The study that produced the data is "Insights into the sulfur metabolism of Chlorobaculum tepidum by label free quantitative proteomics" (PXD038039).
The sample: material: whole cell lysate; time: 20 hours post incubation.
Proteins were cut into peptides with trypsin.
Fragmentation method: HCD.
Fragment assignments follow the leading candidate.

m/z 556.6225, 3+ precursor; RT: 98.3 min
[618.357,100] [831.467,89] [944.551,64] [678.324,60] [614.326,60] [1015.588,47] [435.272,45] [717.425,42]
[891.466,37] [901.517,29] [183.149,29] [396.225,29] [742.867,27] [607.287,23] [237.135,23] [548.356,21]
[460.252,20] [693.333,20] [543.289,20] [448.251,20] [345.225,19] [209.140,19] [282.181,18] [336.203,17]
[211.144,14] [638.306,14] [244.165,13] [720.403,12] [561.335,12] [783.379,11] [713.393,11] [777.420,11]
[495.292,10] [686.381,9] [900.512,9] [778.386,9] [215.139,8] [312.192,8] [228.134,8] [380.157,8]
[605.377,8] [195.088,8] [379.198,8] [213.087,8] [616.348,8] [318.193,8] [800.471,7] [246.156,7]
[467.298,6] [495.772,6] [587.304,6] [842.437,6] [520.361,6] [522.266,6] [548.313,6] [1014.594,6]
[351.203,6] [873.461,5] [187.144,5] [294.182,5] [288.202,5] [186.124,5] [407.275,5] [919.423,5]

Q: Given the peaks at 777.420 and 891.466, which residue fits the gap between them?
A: The gap equals 114.046 and corresponds to asparagine (N), which has a residue mass of 114.043.

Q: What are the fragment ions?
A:
y6+	678.324
y6-CH4SO+	614.326
b4+	435.272
b9+	891.466
y5+	607.287
b2+	237.135
b5+	548.356
y4+	460.252
y5-CH4SO+	543.289
y3+	345.225
a2+	209.140
b3+	336.203
b7+	720.403
y7-CH4SO+	713.393
b8+	777.420
b6+	605.377
b3-H2O+	318.193
y2+	246.156
b10++	495.772
a5+	520.361
b9-H2O+	873.461
a4+	407.275

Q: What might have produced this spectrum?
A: HVVVIGDGNVAM[+15.9949]DVAR (strong); HVVVIGDGNVSMDVAR (very weak)
More than one sequence is compatible with the scan.